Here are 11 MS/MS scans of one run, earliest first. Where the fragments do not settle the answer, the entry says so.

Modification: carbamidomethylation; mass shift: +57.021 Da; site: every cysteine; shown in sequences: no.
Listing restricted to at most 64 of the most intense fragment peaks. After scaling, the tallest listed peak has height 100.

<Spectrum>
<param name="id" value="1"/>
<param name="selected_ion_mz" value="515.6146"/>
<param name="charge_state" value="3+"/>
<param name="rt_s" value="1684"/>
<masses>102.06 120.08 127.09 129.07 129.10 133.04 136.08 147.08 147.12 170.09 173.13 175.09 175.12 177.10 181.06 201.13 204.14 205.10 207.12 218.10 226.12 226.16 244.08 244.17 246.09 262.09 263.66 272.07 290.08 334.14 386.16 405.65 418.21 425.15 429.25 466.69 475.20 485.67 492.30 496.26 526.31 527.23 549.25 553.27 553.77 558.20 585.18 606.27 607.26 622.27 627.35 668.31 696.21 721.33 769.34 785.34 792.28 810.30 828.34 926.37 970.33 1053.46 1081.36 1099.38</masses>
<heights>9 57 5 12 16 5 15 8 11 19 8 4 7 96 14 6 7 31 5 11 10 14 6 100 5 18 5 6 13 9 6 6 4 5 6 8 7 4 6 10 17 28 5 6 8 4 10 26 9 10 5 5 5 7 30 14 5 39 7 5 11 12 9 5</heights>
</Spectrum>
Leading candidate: IIHQPAEETPPGGAK [70%]; ILHQPAEETPPGGAK [20%]
Labelled peaks (best match): imm(E) 102.06 | y1-H2O 129.10 | y1 147.12 | y2-NH3 201.13 | y6²⁺ 263.66 | y5 429.25 | b4 492.30 | y6 526.31 | y7 627.35
Likely also present: NM[Oxidation]YGMNER, 2+, precursor 515.71. Ions: y1 175.12 | b2 262.09 | y3 418.21 | y4 549.25 | y5 606.27 | y6 769.34

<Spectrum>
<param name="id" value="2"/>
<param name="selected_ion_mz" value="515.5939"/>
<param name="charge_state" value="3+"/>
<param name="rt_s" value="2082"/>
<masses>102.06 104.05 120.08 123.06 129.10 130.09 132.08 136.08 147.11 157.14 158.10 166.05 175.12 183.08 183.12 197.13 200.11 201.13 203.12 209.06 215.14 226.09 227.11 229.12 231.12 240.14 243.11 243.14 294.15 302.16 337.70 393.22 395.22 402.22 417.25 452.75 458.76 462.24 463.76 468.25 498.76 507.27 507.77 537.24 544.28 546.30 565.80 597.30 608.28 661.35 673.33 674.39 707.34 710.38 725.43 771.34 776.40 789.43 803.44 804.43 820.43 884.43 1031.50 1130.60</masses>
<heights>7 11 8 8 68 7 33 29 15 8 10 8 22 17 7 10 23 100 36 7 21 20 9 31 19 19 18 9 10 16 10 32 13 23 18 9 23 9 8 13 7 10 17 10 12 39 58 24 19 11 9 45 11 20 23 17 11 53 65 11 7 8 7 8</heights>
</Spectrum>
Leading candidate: AQADKFLYANEM[Oxidation]K [90%]
Labelled peaks: imm(E) 102.06 | imm(M) 104.05 | imm(F) 120.08 | y1-H2O 129.10 | y1-NH3 130.09 | imm(Y) 136.08 | y1 147.11 | b2-NH3 183.08 | b2 200.11 | y2 294.15 | y4 537.24 | y5-CH4SO 544.28 | y5 608.28 | y11²⁺ 673.33 | y6 771.34 | y7-CH4SO 820.43 | y7 884.43 | y8 1031.50

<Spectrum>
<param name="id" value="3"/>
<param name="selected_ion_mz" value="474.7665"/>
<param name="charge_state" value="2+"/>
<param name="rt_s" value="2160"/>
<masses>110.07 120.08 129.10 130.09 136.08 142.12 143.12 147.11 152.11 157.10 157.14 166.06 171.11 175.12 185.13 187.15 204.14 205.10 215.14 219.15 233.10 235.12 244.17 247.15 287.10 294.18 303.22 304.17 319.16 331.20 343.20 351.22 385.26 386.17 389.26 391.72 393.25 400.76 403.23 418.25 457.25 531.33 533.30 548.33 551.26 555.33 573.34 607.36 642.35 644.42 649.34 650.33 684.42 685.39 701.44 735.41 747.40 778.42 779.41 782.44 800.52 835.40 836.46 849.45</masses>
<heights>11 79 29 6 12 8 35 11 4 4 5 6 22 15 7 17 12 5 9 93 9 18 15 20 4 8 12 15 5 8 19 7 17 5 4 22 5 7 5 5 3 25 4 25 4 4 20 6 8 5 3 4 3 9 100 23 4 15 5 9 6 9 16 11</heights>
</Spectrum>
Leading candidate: VANGDVVFK [99%]
Labelled peaks: imm(F) 120.08 | y1-H2O 129.10 | y1-NH3 130.09 | a2 143.12 | y1 147.11 | b2 171.11 | int NGD 287.10 | y2 294.18 | int NGDV 386.17 | y3 393.25 | y5 607.36 | y7 778.42 | y8 849.45
Likely also present: FVGIIDRK, 2+, precursor 474.29. Ions: b2 247.15 | y2 303.22 | b3 304.17 | y3 418.25 | y4 531.33 | y5 644.42 | y6 701.44

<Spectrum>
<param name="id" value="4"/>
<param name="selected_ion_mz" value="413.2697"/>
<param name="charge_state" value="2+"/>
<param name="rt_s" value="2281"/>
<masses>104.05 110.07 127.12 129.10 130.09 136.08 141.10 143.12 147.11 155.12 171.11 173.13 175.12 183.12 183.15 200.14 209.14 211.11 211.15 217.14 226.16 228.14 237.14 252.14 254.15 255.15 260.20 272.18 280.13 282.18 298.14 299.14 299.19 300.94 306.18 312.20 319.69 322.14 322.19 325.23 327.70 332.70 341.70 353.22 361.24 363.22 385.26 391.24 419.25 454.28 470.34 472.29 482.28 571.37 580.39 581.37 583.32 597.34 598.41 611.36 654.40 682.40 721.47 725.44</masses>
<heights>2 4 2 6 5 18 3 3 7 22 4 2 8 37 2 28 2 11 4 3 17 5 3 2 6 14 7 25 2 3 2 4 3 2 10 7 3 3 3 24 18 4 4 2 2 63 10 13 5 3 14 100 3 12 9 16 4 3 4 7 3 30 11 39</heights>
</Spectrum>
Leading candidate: NIQPIIK [30%]; NLQPLLK [30%]; NLQPILK [30%]
Labelled peaks (best match): y1-NH3 130.09 | y1 147.11 | a2 200.14 | b2-NH3 211.11 | b2 228.14 | y2 260.20 | y4 470.34 | y5-NH3 581.37

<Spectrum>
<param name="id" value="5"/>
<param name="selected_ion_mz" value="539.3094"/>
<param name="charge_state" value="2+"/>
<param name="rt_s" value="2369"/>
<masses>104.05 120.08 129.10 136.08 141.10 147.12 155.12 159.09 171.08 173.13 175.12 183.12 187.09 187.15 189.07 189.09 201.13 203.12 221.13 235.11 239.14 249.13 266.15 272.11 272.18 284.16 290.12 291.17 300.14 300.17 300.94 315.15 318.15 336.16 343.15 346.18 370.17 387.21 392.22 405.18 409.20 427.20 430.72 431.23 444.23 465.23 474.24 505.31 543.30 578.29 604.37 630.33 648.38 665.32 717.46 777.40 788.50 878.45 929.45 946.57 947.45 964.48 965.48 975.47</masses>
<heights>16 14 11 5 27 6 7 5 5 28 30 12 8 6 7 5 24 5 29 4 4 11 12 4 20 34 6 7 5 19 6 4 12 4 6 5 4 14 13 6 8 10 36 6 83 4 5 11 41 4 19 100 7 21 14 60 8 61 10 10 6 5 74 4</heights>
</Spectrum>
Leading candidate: MGTAIVITSGK [90%]
Labelled peaks: imm(M) 104.05 | y1-H2O 129.10 | y1 147.12 | b2 189.07 | b3-H2O 272.11 | b3 290.12 | y3 291.17 | b4-H2O 343.15 | y4 392.22 | b5 474.24 | y5 505.31 | y6 604.37 | y7 717.46 | y8 788.50 | y10 946.57
Likely also present: ISTFSVGPDR, 2+, precursor 539.79. Ions: y1 175.12 | b2 201.13 | y4 444.23 | y5 543.30 | y6 630.33 | y7 777.40 | y8 878.45 | y9 965.48

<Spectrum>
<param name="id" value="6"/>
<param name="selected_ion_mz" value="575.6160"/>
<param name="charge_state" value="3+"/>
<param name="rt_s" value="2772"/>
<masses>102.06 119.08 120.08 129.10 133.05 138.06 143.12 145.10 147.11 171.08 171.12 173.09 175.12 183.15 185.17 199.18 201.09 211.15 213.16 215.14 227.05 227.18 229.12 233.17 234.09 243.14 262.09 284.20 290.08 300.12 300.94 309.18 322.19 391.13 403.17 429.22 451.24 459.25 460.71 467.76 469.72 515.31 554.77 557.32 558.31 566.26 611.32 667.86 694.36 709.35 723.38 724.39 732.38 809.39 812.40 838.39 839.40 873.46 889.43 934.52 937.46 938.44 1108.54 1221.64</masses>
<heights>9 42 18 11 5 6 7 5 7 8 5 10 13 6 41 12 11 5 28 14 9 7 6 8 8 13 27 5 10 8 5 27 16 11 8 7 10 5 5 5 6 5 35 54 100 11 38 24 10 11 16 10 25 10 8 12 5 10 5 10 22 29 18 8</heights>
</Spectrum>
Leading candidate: TCELLGIEDKDEFR [99%]
Labelled peaks: imm(E) 102.06 | imm(F) 120.08 | imm(C(cam)) 133.05 | y1 175.12 | a2 234.09 | b2 262.09 | int LLG 284.20 | y2 322.19 | b3 391.13 | int CEL 403.17 | y3 451.24 | y7-H2O²⁺ 460.71 | y7²⁺ 469.72 | y9²⁺ 554.77 | y4 566.26 | y10²⁺ 611.32 | y11²⁺ 667.86 | y5 694.36 | y12-H2O²⁺ 723.38 | y12²⁺ 732.38 | y6 809.39 | y13²⁺ 812.40 | y9 1108.54

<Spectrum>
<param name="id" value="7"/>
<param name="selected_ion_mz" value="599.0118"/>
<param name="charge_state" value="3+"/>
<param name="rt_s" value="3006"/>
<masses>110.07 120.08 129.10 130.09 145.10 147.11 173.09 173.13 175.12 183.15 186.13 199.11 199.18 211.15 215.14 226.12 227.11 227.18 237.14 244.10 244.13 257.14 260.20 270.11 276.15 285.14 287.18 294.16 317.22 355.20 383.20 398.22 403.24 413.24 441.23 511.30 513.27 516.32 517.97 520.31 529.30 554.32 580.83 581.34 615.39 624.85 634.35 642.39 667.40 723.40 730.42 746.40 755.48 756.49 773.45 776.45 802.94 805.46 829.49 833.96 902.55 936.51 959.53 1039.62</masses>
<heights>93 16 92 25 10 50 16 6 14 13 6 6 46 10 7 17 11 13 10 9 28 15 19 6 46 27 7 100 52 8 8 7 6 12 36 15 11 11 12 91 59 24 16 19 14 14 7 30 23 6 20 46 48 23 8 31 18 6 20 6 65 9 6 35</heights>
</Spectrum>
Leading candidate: KDPETGKPIVDVILDR [99%]
Labelled peaks: y1 175.12 | b2-H2O 226.12 | b2-NH3 227.11 | b2 244.13 | int TGK 287.18 | y3 403.24 | int PETGK 513.27 | y4 516.32 | y14³⁺ 517.97 | y5 615.39 | y6 730.42 | y14²⁺ 776.45 | y7 829.49 | y15²⁺ 833.96 | y9 1039.62

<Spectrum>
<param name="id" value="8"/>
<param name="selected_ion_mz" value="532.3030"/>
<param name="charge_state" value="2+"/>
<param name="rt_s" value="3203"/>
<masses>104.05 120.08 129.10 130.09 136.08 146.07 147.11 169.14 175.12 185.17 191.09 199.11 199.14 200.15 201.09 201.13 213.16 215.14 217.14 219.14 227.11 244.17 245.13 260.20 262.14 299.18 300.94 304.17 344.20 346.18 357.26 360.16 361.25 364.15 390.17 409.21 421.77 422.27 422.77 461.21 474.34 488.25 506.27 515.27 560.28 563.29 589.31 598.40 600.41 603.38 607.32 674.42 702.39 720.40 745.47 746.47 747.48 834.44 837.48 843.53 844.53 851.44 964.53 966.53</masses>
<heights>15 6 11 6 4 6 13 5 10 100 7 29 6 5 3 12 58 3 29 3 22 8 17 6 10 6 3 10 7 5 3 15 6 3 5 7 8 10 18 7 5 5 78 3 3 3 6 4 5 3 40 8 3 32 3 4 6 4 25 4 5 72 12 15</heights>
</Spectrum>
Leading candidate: VLMITPFDK [99%]
Labelled peaks: imm(M) 104.05 | imm(F) 120.08 | y1-H2O 129.10 | y1-NH3 130.09 | y1 147.11 | a2 185.17 | int TP 199.11 | b2 213.16 | int IT 215.14 | int LM-CO 217.14 | int LM 245.13 | y2 262.14 | y5²⁺ 304.17 | b3 344.20 | int MIT 346.18 | int PFD 360.16 | y3 409.21 | int TPFD 461.21 | y4-H2O 488.25 | y4 506.27 | y5-H2O 589.31 | y5 607.32 | y6-H2O 702.39 | y6 720.40 | y7 851.44 | y8 964.53

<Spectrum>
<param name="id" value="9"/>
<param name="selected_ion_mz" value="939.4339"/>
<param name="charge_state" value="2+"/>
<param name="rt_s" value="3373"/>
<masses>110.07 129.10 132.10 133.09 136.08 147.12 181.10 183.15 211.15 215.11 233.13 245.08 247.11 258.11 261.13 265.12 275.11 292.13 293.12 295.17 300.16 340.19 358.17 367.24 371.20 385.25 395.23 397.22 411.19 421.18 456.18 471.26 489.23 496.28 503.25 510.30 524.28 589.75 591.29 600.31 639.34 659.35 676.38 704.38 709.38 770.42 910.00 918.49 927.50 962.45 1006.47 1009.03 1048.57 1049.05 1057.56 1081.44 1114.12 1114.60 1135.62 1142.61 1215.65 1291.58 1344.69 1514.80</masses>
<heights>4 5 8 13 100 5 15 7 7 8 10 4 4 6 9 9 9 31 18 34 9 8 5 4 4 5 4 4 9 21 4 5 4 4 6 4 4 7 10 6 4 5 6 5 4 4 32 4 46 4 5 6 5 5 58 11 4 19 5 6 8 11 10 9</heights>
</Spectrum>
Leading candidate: VDYDESKDEPIYEYL [90%]
Labelled peaks: y1 132.10 | imm(Y) 136.08 | b2 215.11 | y2 295.17 | int EPI 340.19 | int YEY 456.18 | int EPIY 503.25 | b10²⁺ 589.75 | b9 1081.44 | b11 1291.58
Likely also present: YQELGIPYPLEGIETPATERVENAK, 3+, precursor 939.83. Ions: y1 147.12 | b2 292.13 | b3 421.18 | b5 591.29 | y10 1114.60 | y11 1215.65 | y12 1344.69 | y14 1514.80

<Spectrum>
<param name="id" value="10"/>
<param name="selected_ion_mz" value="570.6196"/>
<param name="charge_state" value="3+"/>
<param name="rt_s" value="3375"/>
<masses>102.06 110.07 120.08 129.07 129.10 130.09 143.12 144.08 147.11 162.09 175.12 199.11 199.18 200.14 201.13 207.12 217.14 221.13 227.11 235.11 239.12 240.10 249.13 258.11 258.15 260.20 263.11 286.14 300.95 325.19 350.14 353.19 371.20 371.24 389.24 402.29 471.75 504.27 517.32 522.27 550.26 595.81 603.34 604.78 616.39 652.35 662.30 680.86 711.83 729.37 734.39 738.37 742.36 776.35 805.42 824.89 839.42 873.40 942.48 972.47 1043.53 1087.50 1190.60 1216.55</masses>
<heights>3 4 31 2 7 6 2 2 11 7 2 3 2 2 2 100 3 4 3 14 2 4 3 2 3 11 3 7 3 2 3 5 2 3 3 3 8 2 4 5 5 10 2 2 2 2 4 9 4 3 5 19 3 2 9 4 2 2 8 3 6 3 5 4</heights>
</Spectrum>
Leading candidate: SFDGIFTHAMVDELK [99%]
Labelled peaks: imm(E) 102.06 | imm(H) 110.07 | imm(F) 120.08 | y1-H2O 129.10 | y1-NH3 130.09 | y1 147.11 | a2 207.12 | int FT-CO 221.13 | b2 235.11 | int TH 239.12 | int FT 249.13 | y2 260.20 | int FD 263.11 | int DGI 286.14 | b3 350.14 | y3 389.24 | y8²⁺ 471.75 | y4 504.27 | y9²⁺ 522.27 | y10²⁺ 595.81 | y5 603.34 | y11²⁺ 652.35 | y12²⁺ 680.86 | y13-H2O²⁺ 729.37 | y6 734.39 | y13²⁺ 738.37 | y7 805.42 | y8 942.48 | y9 1043.53 | y10 1190.60

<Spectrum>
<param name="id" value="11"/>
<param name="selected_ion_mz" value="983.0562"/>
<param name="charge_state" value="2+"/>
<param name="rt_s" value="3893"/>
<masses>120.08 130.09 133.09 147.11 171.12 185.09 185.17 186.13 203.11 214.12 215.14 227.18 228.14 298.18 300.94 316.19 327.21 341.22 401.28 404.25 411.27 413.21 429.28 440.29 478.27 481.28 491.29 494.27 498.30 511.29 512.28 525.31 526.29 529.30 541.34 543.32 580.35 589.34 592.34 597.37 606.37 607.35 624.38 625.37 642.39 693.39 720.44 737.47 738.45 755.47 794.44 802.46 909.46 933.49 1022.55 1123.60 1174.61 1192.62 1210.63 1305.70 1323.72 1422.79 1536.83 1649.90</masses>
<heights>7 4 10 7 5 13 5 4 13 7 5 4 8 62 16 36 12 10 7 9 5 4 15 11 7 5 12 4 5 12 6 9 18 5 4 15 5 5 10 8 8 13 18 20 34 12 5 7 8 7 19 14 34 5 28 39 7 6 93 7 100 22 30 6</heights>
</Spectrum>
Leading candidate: TTLLNVLSTLDTTTSGSIK [99%]
Labelled peaks: y1-NH3 130.09 | y1 147.11 | b2-H2O 185.09 | int NV-CO 186.13 | b2 203.11 | int NV 214.12 | int TL 215.14 | int LL 227.18 | int LN 228.14 | b3-H2O 298.18 | b3 316.19 | int LNV 327.21 | int LLN 341.22 | a4 401.28 | y4 404.25 | b4-H2O 411.27 | b4 429.28 | int LLNV 440.29 | y5 491.29 | b5-H2O 525.31 | b5-NH3 526.29 | b5 543.32 | y6 592.34 | b6-H2O 624.38 | b6-NH3 625.37 | b6 642.39 | y7 693.39 | b7-H2O 737.47 | b7-NH3 738.45 | b7 755.47 | y8 794.44 | y9 909.46 | y10 1022.55 | y11 1123.60 | y12-H2O 1192.62 | y12 1210.63 | y13-H2O 1305.70 | y13 1323.72 | y14 1422.79 | y15 1536.83

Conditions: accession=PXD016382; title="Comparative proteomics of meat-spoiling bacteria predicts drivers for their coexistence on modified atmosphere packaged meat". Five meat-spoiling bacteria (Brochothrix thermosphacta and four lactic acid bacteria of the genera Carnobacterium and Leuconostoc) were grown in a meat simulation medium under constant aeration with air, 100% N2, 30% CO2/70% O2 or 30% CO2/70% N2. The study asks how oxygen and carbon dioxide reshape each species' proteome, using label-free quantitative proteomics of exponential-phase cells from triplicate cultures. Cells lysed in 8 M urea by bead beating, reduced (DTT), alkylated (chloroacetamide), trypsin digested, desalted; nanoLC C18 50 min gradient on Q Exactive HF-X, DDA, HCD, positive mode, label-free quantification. Experimental condition: material: bacterial cells; medium: meat simulation medium; time: exponential growth phase. Digest: trypsin. The fragmentation method was HCD, and the measurements were made on Q Exactive HF-X.